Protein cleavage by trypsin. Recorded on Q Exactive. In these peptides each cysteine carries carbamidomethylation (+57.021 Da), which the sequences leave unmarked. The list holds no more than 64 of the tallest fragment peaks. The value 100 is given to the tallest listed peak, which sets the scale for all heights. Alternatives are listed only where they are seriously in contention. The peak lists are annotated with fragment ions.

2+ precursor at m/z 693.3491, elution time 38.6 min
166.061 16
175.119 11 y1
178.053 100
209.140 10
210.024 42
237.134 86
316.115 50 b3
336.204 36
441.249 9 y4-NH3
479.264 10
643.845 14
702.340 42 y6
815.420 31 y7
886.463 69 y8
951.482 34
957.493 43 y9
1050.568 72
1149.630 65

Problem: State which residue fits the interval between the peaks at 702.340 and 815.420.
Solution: The distance between the peaks is 113.080, which fits the residue mass of leucine or isoleucine (L/I), 113.084.

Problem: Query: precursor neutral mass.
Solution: The neutral mass is 1384.684 Da, from (m/z − 1.00728) × 2.

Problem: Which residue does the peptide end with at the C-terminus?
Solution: Residue: arginine (R).

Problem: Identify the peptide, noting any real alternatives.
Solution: {"AEDLAAIDESPVR": "99%"}

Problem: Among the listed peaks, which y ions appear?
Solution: y1, y6, y7, y8 and y9.

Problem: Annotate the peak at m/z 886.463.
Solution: m/z 886.463 represents y8, namely the last 8 residues (AIDESPVR), charge 1+.